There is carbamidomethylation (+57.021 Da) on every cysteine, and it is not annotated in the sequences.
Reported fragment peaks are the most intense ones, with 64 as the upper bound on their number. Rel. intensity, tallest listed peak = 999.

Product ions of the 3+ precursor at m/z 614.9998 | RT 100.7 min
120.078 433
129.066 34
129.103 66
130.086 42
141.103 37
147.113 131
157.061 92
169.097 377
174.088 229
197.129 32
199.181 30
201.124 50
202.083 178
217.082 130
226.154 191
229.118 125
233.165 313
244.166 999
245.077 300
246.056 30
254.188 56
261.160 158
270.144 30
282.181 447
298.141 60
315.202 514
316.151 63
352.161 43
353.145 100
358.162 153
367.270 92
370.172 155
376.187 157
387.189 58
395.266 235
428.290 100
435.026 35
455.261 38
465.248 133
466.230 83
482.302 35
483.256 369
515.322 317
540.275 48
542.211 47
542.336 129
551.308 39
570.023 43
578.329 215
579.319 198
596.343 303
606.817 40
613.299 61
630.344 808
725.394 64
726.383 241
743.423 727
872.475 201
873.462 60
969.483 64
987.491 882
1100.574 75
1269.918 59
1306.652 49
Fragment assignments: 120.078 (imm F); 129.103 (y1-H2O); 130.086 (y1-NH3); 141.103 (PA-CO internal); 147.113 (y1); 169.097 (PA internal); 174.088 (a2); 201.124 (SI internal); 202.083 (b2); 217.082 (DE-CO internal); 226.154 (y2-H2O); 229.118 (ID internal); 233.165 (IF-CO internal); 244.166 (y2); 245.077 (DE internal); 261.160 (IF internal); 282.181 (PAI internal); 298.141 (IDS-H2O internal); 315.202 (y3); 316.151 (IDS internal); 352.161 (b4-H2O); 353.145 (b4-NH3); 358.162 (IDE internal); 370.172 (b4); 376.187 (FID internal); 387.189 (DSIA internal); 395.266 (PAII internal); 428.290 (y4); 455.261 (a5); 465.248 (b5-H2O); 466.230 (b5-NH3); 483.256 (b5); 515.322 (y5); 542.336 (PAIIF internal); 578.329 (b6-H2O); 579.319 (b6-NH3); 596.343 (b6); 630.344 (y6); 725.394 (b7-H2O); 726.383 (b7-NH3); 743.423 (b7); 872.475 (y8); 969.483 (y9-H2O); 987.491 (y9); 1100.574 (b10)
Best match: NSPAIIFIDEIDSIAPK, 99%
Modified residues: none
Elemental formula: C84H135N19O27
Precursor error: +0.0 ppm
Bonds covered: 14 of 16
Protein match: Cell division cycle protein 48 homologue, putative (PF3D7_0619400, C6KT34)
Location: 299-315
Organism: Plasmodium falciparum
Measured neutral mass: 1841.978 Da
Order not shown by the fragments: N1-S2, P3-A4

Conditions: Sample species: Plasmodium falciparum 3D7. The study tests how inhibiting N-myristoyltransferase with IMP-1002 during schizogony affects protein myristoylation in synchronized blood-stage Plasmodium falciparum. Parasites were metabolically labelled with the myristic acid analogue YnMyr for 11 hours (34 to 45 hours post-invasion) in the presence of IMP-1002 or DMSO. Labelled proteins were click-tagged, enriched on neutravidin and quantified label-free, with 3 biological replicates each injected 3 times. Sample conditions: strain: 3D7; material: schizont-stage parasites (saponin-lysed infected erythrocytes); treatment: vehicle (DMSO); time: 11 hours labelling, 34 to 45 hours post-invasion; medium: RPMI 1640 with Albumax II; extract: YnMyr-labelled proteins, neutravidin enriched. Peptides were generated by digestion with trypsin. Spectra were acquired on Q Exactive.